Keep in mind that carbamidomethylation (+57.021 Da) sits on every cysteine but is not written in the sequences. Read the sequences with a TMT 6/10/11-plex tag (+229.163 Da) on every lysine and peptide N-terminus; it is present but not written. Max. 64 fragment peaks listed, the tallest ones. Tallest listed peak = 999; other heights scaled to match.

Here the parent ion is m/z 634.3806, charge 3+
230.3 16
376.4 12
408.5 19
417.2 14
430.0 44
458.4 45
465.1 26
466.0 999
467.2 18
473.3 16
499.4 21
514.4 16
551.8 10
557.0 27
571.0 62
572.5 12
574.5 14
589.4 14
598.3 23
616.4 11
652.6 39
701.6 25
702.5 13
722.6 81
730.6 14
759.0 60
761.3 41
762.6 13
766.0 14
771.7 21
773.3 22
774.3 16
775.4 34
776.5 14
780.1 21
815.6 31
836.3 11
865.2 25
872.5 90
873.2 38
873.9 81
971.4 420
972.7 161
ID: LDKDPIYVGGLPR 99%
Mods: only the fixed ones; Mass error: +0.6 ppm; Intensity explained: 67%; Source protein: Laminin subunit alpha-1 (LAMA1, P25391); Taxon: Homo sapiens; Precursor neutral mass: 1900.120 Da
Annotated peaks:
499.4 y5
598.3 y6 +V
761.3 y7 +Y
971.4 y9 +PI
722.6 y11 2+ +KD
780.1 y12 2+ +D
458.4 b2 +LD
466.0 b4 2+ +KD
571.0 b6 2+ +PI
652.6 b7 2+ +Y
759.0 b10 2+ +VGG

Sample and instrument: The sample originates from Homo sapiens. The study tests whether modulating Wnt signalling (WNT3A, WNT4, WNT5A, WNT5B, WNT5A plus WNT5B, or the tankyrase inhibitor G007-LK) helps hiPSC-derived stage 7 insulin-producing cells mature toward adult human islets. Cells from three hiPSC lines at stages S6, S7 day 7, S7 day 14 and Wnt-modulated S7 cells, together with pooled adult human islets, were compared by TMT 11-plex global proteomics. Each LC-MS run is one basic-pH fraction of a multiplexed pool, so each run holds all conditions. Experimental condition: run type: fraction series; material: hiPSC-derived pancreatic endocrine cells and adult pancreatic islets (mixed in TMT pool); extract: basic pH reversed-phase peptide fraction. Digestion protease: trypsin. Spectra were acquired by CID fragmentation; the instrument was Orbitrap Fusion. Fragment masses are of low resolution, good to about 0.5 m/z.